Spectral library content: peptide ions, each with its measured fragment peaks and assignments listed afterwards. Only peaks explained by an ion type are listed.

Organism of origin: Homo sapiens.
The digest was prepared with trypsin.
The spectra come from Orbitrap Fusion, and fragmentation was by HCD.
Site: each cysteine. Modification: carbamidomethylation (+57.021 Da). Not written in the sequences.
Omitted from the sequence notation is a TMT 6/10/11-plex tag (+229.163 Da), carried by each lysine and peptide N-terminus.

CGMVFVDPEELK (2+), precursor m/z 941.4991
1393.6270 57 = b10
1205.6594 105 = y8
1058.6000 58 = y7
1038.4960 755 = b7
959.5255 150 = y6
923.4727 127 = b6
844.4984 1000 = y5
824.4012 193 = b5
677.3314 228 = b4
618.4056 77 = y3
578.2633 210 = b3
550.2687 69 = a3
489.3599 118 = y2
447.2221 70 = b2
390.2015 110 = b1
376.2753 208 = y1
362.2063 56 = a1
230.1702 372 = whole tag
P(correct): 99%

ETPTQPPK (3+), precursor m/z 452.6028
786.4205 215 = b5
758.4267 106 = a5
681.4143 98 = y4-NH3
658.3625 248 = b4
640.3507 375 = b4-H2O
630.3662 80 = a4
570.3817 560 = y3
473.3285 1000 = y2
460.2604 867 = b2
432.2654 71 = a2
376.2756 575 = y1
359.2125 185 = b1
285.6941 386 = y3^2+
237.1679 137 = y2^2+
230.1702 494 = whole tag
101.0710 130 = imm(Q)
P(correct): 99%